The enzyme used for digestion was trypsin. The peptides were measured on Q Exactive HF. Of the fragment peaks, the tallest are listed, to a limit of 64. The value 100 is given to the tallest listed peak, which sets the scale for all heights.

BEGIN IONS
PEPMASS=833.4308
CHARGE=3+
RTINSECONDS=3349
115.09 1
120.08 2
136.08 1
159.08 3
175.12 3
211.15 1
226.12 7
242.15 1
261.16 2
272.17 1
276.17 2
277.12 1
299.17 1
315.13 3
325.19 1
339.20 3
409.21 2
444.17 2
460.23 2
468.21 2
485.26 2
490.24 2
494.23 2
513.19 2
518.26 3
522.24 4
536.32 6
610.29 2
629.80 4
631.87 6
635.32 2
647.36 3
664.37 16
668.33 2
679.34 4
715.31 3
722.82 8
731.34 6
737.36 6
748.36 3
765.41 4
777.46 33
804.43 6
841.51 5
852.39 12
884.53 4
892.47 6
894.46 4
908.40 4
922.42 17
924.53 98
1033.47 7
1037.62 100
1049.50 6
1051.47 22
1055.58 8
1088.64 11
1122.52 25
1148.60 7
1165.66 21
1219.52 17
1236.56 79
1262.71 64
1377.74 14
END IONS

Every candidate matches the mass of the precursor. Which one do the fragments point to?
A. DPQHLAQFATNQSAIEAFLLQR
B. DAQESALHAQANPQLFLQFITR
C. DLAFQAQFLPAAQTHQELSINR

B, namely DAQESALHAQANPQLFLQFITR. Looking at matched b and y ions, we get 1 for A, 19 for B and 1 for C.

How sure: 0.99
Peak assignments:
mz,ion
1037.62,y8
924.53,y7
1236.56,b12
1262.71,y10
777.46,y6
1122.52,b11
1051.47,b10
1165.66,y9
1219.52,b12-NH3
664.37,y5
852.39,b8
722.82,b14-NH3^2
1033.47,b10-H2O
226.12,internal-PQ
631.87,y10^2
536.32,y4
892.47,y15^2
731.34,b14^2
315.13,b3
339.20,internal-PQL
647.36,y5-NH3
715.31,b7
175.12,y1
120.08,Imm-F
261.16,internal-LF
444.17,b4
276.17,y2
409.21,internal-SALH
513.19,b5-H2O
242.15,internal-QL